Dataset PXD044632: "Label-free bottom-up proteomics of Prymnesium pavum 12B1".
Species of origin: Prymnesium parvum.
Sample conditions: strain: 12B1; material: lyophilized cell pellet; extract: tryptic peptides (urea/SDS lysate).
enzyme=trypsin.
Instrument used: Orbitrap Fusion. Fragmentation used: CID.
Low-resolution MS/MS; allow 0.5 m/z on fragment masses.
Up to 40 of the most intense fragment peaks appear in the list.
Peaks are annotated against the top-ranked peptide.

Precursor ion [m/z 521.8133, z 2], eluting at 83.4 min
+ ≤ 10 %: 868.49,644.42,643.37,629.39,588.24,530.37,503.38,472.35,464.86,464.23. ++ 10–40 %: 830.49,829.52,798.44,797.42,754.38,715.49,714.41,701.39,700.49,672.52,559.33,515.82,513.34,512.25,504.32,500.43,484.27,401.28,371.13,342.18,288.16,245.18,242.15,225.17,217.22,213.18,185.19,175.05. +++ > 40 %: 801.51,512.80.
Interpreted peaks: y1 +R (175.05), y2 +L (288.16), y3 +I (401.28), y4 +A (472.35), y5 +S (559.33), y6 +L (672.52), y7 +E (801.51), b2 +LQ (242.15), b3 +E (371.13), b4 +L (484.27), b8 (868.49), b2-17 (225.17), prec-18^2+ (512.80)
Possible identities:
  LQELSAILR [near certain]
Chemical formula: C46H83N13O14 | Theoretical neutral mass: 1041.6182 Da | Share of listed intensity explained: 47% | Protein's organism: Prymnesium parvum | Observed mass: 1041.612 Da | Order taken from the database: L1-Q2